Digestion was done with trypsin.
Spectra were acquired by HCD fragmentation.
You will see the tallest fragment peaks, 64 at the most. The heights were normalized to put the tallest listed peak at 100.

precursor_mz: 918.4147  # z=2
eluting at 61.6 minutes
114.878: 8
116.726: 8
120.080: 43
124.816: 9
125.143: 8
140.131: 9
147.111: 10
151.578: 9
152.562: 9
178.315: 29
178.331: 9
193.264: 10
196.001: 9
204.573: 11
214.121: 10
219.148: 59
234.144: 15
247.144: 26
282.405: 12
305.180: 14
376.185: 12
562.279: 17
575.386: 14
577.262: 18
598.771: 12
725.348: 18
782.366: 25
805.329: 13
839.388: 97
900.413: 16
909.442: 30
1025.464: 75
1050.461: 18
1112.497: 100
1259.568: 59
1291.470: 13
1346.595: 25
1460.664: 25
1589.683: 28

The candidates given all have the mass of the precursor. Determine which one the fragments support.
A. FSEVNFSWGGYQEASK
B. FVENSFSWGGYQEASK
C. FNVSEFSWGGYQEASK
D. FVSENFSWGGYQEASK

B - FVENSFSWGGYQEASK. b and y ions matched to peaks: 11 for A, 15 for B, 11 for C and 13 for D.

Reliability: 0.99
Fragment matches:
1112.497 → y10+
839.388 → y8+
1025.464 → y9+
219.148 → a2+
1259.568 → y11+
120.080 → immonium F
1589.683 → y14+
247.144 → b2+
782.366 → y7+
1346.595 → y12+
577.262 → b5+
725.348 → y6+
562.279 → y5+
234.144 → y2+
305.180 → y3+
376.185 → b3+
147.111 → y1+